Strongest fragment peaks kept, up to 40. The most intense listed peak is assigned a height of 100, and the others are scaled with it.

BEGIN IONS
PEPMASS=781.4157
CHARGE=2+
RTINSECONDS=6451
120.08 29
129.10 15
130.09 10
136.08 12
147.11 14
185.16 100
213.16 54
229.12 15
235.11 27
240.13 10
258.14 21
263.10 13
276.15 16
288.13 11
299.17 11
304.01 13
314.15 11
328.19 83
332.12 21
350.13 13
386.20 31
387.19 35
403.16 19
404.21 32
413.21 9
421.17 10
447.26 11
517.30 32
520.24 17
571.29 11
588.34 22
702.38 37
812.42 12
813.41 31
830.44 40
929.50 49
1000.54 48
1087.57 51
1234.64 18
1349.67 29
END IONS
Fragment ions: y1 (147.11), y2 (276.15), y3 (404.21), y4 (517.30), y5 (588.34), y6 (702.38), y7 (830.44), y8 (929.50), y9 (1000.54), y10 (1087.57), y11 (1234.64), y12 (1349.67), b2 (213.16), b3 (328.19), y1-H2O (129.10), y1-NH3 (130.09), y2-H2O (258.14), y3-H2O (386.20), y3-NH3 (387.19), y7-H2O (812.42), y7-NH3 (813.41), a2 (185.16), internal-LD (229.12), internal-FS (235.11), internal-DF (263.10), internal-AVQ (299.17), internal-QNA (314.15), internal-DFS-H2O (332.12), internal-DFS (350.13), internal-AVQN (413.21), internal-DFSA (421.17), F immonium (120.08)
Leading candidate: VLDFSAVQNAIQEK
Confidence: firm, 99%
Elemental formula: C69H112N18O23
Calculated mass: 1560.8148 Da
Error: +1.3 ppm
Explained intensity: 90%
Backbone bonds with an ion: 12 of 13
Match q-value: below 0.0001
Residues whose order the peaks leave open: V1-L2

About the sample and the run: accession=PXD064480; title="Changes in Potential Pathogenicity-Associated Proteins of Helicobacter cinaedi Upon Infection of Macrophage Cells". The sample analysed here came from Helicobacter cinaedi CCUG 18818 = ATCC BAA-847. Experimental condition: strain: ATCC BAA-847. The peptides result from digestion with trypsin. Recorded on Q Exactive HF.